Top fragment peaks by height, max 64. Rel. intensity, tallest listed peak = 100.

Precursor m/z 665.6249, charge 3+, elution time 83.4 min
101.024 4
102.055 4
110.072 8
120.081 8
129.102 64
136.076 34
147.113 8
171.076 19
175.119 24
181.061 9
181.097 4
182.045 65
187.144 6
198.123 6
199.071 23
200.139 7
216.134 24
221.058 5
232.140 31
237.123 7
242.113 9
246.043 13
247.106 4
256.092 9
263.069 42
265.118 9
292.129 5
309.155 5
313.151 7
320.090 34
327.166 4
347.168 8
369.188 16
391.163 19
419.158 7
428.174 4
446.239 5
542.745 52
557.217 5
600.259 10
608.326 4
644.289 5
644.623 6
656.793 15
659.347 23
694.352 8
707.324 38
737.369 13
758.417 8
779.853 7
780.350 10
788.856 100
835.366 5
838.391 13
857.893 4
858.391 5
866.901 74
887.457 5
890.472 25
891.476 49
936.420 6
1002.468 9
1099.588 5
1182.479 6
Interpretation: DM[+15.9949]GVYTLDMTDENYRR (confidence 0.99)
PTMs: oxidation on M2 | Molecular formula: C82H127N23O31S2 | Error: +0.9 ppm | Share of listed intensity explained: 55% | Bonds covered: 9 of 15 | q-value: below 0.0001 | Protein: Cell adhesion molecule CEACAM1 (Ceacam1, P31809) | Location: 116-131 | Measured neutral mass: 1993.853 Da | Residues whose order the peaks leave open: D1-M2, T6-L7, M9-D11, N13-R15
Annotation: 175.119 y1; 608.326 y4; 737.369 y5; 369.188 y5 2+; 542.745 y8 2+; 600.259 y9 2+; 707.324 y11 2+; 788.856 y12 2+; 838.391 y13 2+; 866.901 y14 2+; 263.069 b2; 320.090 b3; 419.158 b4; 835.366 y6-NH3; 936.420 y7-NH3; 1182.479 y9-NH3; 779.853 y12-H2O 2+; 780.350 y12-NH3 2+; 857.893 y14-H2O 2+; 858.391 y14-NH3 2+; 199.071 b2-CH4SO; 256.092 b3-CH4SO; 391.163 a4; 644.289 p-CH4SO 3+; 237.123 int. YT-CO; 247.106 int. YT-H2O; 265.118 int. YT; 102.055 imm. E; 136.076 imm. Y; 644.623 p-CH4SO 3+ M+1

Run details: Species of origin: Mus musculus. Conditions of this sample: genotype: wild type; material: lung; extract: integral membrane fraction (carbonate-extracted); time: adult. Proteins were digested with trypsin.